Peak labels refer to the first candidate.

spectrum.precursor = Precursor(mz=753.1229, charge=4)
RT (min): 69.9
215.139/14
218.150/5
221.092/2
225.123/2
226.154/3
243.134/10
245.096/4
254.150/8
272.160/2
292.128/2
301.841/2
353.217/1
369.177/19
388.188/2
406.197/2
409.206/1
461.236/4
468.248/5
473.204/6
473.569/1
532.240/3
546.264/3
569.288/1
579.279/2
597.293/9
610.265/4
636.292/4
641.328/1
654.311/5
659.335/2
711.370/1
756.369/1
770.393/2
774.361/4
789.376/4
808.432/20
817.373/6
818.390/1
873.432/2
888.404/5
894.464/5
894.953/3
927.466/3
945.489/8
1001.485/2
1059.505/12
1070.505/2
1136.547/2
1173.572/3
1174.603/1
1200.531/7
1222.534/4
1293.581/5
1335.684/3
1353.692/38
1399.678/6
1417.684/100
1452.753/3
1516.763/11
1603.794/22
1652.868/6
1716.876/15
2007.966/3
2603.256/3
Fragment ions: 218.150 = y2 +AK | 461.236 = y4 +NE | 711.370 = y6 +IH | 808.432 = y7 +P | 945.489 = y8 +H | 1417.684 = y12 | 1516.763 = y13 +V | 1603.794 = y14 +S | 1716.876 = y15 +L | 894.464 = y16++ +A | 2007.966 = y18 +GY | 243.134 = b2 +EI | 406.197 = b3 +Y | 659.335 = b6 +PGV | 774.361 = b7 +D | 873.432 = b8 +V | 1059.505 = b10 +EG | 1293.581 = b12 +YA | 927.466 = y8-H2O | 1353.692 = y12-CH4SO | 1399.678 = y12-H2O | 1452.753 = y13-CH4SO | 1652.868 = y15-CH4SO | 225.123 = b2-H2O | 388.188 = b3-H2O | 641.328 = b6-H2O | 756.369 = b7-H2O | 215.139 = a2 | 221.092 = GY internal | 245.096 = PM[+15.9949] internal | 254.150 = PGV internal | 272.160 = ALS internal | 292.128 = GYA internal | 369.177 = PGVD internal | 468.248 = PGVDV internal | 473.204 = PM[+15.9949]LD internal | 610.265 = PM[+15.9949]LDH internal
Likeliest peptide: EIYPGVDVEGYALSVPM[+15.9949]LDHPIHNEAK (99%)
Formula: C135H205N33O43S; Error: +1.2 ppm; Cleavages seen: 17 of 26; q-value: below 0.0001

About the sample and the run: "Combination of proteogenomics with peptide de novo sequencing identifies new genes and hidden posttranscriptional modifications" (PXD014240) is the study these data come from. organism=Sordaria macrospora. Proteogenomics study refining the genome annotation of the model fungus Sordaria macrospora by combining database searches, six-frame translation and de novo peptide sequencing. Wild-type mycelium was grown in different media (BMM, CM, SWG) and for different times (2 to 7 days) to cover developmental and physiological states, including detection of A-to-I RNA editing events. The sample: strain: R19027 (wild type); genotype: wild type; genome: PRJNA391581; material: mycelium; time: 7 days; medium: BMM liquid medium; method: trypsin digestion, pH 8. Digestion of the proteins employed trypsin.